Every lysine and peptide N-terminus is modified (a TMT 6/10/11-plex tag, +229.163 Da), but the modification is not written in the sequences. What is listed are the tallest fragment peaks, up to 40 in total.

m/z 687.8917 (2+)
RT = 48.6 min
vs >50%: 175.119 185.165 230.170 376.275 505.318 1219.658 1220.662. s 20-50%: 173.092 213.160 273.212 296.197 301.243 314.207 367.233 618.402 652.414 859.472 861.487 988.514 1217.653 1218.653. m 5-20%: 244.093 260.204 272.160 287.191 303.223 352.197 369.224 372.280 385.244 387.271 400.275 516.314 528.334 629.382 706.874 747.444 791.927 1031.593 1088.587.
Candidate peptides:
  GLQTTEEVLR - very strong
Modified residues: only the fixed ones; Theoretical neutral mass: 1373.7717 Da; Error: -2.1 ppm; Explained intensity: 30%; Bond coverage: 7 of 9; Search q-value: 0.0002; From protein: Mitochondrial E3 ubiquitin protein ligase 1 (Mul1, Q9VZJ9); Residues: 171-180; Residues the ladder does not order: T5-E6, V8-L9
Ion assignments: 230.170 -> intact tag, 175.119 -> y1, 988.514 -> b7, 859.472 -> b6, 528.334 -> b3, 287.191 -> b1, 387.271 -> y3, 1088.587 -> y9, 516.314 -> y4, 400.275 -> b2, 372.280 -> a2, 629.382 -> b4

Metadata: This sample is of Drosophila melanogaster origin. The sample: run type: fraction series; strain: w1118; material: thorax (skeletal muscle), male; mixed conditions: age 1 week and 8 weeks; fraction: 9. enzyme=trypsin. Fragmentation was carried out by HCD, with Orbitrap Fusion as the instrument.